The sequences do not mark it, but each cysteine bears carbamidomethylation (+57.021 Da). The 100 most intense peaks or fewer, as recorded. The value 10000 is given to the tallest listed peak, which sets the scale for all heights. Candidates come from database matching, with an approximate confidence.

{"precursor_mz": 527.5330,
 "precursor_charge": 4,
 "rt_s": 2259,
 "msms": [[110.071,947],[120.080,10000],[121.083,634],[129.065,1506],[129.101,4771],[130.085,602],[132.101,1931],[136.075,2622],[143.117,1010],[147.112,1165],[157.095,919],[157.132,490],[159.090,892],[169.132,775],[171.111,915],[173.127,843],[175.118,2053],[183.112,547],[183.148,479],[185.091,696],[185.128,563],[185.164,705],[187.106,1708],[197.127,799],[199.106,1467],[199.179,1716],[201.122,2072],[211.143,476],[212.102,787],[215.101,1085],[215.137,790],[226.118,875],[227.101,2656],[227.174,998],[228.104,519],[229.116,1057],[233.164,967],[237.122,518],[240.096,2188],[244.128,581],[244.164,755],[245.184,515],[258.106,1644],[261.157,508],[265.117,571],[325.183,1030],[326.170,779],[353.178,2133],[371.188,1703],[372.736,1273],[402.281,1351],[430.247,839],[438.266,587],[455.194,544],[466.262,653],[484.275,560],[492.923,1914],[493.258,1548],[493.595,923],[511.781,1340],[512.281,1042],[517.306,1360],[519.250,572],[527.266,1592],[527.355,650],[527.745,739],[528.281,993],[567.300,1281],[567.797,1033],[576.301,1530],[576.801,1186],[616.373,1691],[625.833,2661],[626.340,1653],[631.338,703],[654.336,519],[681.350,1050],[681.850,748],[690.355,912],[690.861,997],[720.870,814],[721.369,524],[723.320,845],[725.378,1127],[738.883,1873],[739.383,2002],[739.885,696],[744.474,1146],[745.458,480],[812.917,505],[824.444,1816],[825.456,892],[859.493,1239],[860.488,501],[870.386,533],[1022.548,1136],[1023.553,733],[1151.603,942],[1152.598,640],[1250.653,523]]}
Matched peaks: 175.118 y1, 402.281 y3, 517.306 y4, 616.373 y5, 744.474 y6, 372.736 y6(2+), 859.493 y7, 430.247 y7(2+), 1022.548 y8, 511.781 y8(2+), 1151.603 y9, 576.301 y9(2+), 1250.653 y10, 625.833 y10(2+), 690.355 y11(2+), 738.883 y12(2+), 492.923 y12(3+), 258.106 b2, 371.188 b3, 484.275 b4, 631.338 b5, 567.300 y9-H2O(2+), 681.350 y11-H2O(2+), 240.096 b2-H2O, 353.178 b3-H2O, 466.262 b4-H2O, 187.106 internal VD-CO, 199.106 internal PE-CO, 199.179 internal LI-CO, 201.122 internal EV-CO, 215.101 internal VD, 227.101 internal PE, 227.174 internal LI, 229.116 internal EV, 233.164 internal IF-CO, 244.128 internal DK, 261.157 internal IF, 326.170 internal PEV, 120.080 immonium F, 136.075 immonium Y, 121.083 immonium F+i, 228.104 internal PE+i, 493.258 y12(3+)+i, 493.595 y12(3+)+2i, 512.281 y8(2+)+i, 567.797 y9-H2O(2+)+i, 576.801 y9(2+)+i, 626.340 y10(2+)+i, 681.850 y11-H2O(2+)+i, 690.861 y11(2+)+i, 739.383 y12(2+)+i, 739.885 y12(2+)+2i, 1023.553 y8+i, 1152.598 y9+i
What it could be:
1) EQLIFPEVEYDKVDKVR (firm, 99%)
Theoretical neutral mass: 2106.0997 Da | Error: +1.5 ppm | Explained intensity: 66% | Bonds covered: 14 of 16 | Precursor neutral mass: 2106.103 Da | Residues the ladder does not order: E1-Q2, K15-V16

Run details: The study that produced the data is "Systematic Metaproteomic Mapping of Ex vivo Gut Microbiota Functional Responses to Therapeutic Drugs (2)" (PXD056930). Sample details: organism: human gut metagenome; material: feces (ex vivo cultured gut microbiota). Digested with trypsin. MS instrument: Orbitrap Exploris 480 | fragmentation: HCD.